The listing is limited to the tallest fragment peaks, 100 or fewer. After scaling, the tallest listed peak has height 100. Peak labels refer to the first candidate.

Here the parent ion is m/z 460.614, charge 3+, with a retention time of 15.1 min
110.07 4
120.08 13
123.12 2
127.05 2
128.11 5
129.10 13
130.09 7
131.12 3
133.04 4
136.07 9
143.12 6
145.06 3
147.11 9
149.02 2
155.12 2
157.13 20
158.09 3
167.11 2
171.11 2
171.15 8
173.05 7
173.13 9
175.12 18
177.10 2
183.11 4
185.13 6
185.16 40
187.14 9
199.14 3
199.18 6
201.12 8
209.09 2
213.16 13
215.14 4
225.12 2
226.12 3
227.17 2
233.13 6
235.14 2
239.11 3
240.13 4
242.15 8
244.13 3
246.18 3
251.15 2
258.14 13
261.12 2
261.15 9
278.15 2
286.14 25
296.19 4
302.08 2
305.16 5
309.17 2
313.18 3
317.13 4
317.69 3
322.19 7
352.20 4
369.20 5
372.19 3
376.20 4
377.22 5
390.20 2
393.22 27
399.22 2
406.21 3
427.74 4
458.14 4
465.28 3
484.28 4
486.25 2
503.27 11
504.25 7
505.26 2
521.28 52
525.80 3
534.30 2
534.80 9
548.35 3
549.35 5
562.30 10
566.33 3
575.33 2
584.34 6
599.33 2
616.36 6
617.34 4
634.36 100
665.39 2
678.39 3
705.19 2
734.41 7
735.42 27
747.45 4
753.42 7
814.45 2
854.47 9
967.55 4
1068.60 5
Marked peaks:
147.11	y1 +K
261.15	y2 +N
390.20	y3 +Q(deam)
503.27	y4 +L
616.36	y5 +L
753.42	y6 +H
377.22	y6(2+)
854.47	y7 +T
427.74	y7(2+)
967.55	y8 +L
484.28	y8(2+)
1068.60	y9 +T
534.80	y9(2+)
584.34	y10(2+) +V
213.16	b2 +IV
129.10	y1-H2O
130.09	y1-NH3
244.13	y2-NH3
372.19	y3-H2O
486.25	y4-NH3
599.33	y5-NH3
525.80	y9-H2O(2+)
575.33	y10-H2O(2+)
185.16	a2
352.20	int LTH
465.28	int LTHL
110.07	immonium H
Leading candidate: IVVTLTHLLQ(deam)NK [0.95]
Mods: deamidation on Q10
Formula: C63H110N16O18
Monoisotopic mass: 1378.8184 Da
Backbone bonds with an ion: 10 of 11
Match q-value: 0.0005
Protein match: Probable acetyl-CoA acetyltransferase (DDB_G0271544, Q86AD9)
Order taken from the database: I1-V2

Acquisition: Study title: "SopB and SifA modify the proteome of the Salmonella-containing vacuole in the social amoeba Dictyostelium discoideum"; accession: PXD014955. The study covers Dictyostelium discoideum and Salmonella enterica subsp. enterica serovar Typhimurium str. 14028S. Conditions of this sample: fraction: gel slice 6. The enzyme used for digestion was trypsin. Mass spectrometer Q Exactive, fragmentation HCD.